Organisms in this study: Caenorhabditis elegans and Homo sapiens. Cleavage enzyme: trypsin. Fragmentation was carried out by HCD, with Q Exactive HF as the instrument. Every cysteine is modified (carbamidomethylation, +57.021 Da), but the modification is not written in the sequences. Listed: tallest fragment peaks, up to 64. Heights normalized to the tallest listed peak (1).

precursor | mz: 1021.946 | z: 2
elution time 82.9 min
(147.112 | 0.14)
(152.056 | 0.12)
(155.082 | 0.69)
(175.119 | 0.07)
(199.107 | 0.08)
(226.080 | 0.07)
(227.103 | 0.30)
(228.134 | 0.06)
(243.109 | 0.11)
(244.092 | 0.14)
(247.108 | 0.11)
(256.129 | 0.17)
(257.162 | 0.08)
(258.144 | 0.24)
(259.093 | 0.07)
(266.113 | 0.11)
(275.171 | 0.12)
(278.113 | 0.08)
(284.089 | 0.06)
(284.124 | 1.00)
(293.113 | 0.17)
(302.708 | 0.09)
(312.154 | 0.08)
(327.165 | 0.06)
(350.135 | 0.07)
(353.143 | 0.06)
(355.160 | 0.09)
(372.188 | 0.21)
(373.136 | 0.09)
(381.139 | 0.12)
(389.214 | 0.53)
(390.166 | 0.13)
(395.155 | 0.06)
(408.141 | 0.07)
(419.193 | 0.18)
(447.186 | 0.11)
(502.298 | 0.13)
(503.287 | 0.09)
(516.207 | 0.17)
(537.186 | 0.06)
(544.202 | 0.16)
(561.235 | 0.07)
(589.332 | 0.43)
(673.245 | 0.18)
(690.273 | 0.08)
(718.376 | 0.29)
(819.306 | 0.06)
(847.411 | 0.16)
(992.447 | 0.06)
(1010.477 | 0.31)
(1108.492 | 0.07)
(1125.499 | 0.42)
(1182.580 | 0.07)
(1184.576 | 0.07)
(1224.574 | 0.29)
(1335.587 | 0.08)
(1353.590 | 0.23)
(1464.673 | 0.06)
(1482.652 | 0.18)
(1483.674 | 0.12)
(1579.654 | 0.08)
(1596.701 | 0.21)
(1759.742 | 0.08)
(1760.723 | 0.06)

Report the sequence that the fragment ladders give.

Precursor m/z 1021.946 at 2+ works out to 2041.877 Da neutral mass.

y series (read from the C-terminus; start 19.018, water plus a proton):
y1 147.112: +128.094 = K
y2 275.171: +128.059 = Q
y3 389.214: +114.043 = N
y4 502.298: +113.084 = L/I
y5 589.332: +87.034 = S
y6 718.376: +129.044 = E
y7 847.411: +129.035 = E
y8 1010.477: +163.066 = Y
y9 1125.499: +115.022 = D
y10 1224.574: +99.075 = V
y12 1482.652: +258.078 = maybe E + E
y13 1596.701: +114.049 = N
Between the last y ion and the whole peptide (MH+): 446.18 = an unassigned stretch

b ions in order from the N-terminus, measured from a proton (1.007):
b2 155.082: +154.075 = maybe G + P; order not shown
b3 284.124: +129.042 = E
b4 447.186: +163.062 = Y
b5 561.235: +114.049 = N
b6 690.273: +129.038 = E
b7 819.306: +129.033 = E

What the steps support is <154.075>EYNEEVDYEESLNQK; they leave the rest open. Leu and Ile weigh the same, so both are written L.

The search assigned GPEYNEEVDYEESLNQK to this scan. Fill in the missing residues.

GP accounts for the 154.075 gap (calc. 154.074).
The whole peptide comes to 2041.875 Da, against 2041.877 measured.

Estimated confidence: 0.99
Matched peaks: 147.112: y1, 155.082: b2, 199.107: internal PE-CO, 226.080: internal NE-H2O, 227.103: internal PE, 228.134: internal LN, 243.109: internal NQ, 244.092: internal NE, 256.129: a3, 257.162: y2-H2O, 258.144: y2-NH3, 259.093: internal EE, 266.113: b3-H2O, 275.171: y2, 278.113: internal YN, 284.124: b3, 293.113: internal EY, 372.188: y3-NH3, 373.136: internal NEE, 389.214: y3, 390.166: internal PEY, 408.141: internal DYE, 419.193: a4, 447.186: b4, 502.298: y4, 537.186: internal DYEE, 544.202: b5-NH3, 561.235: b5, 589.332: y5, 673.245: b6-NH3, 690.273: b6, 718.376: y6, 819.306: b7, 847.411: y7, 1010.477: y8, 1108.492: y9-NH3, 1125.499: y9, 1224.574: y10, 1335.587: y11-H2O, 1482.652: y12, 1579.654: y13-NH3, 1596.701: y13, 1759.742: y14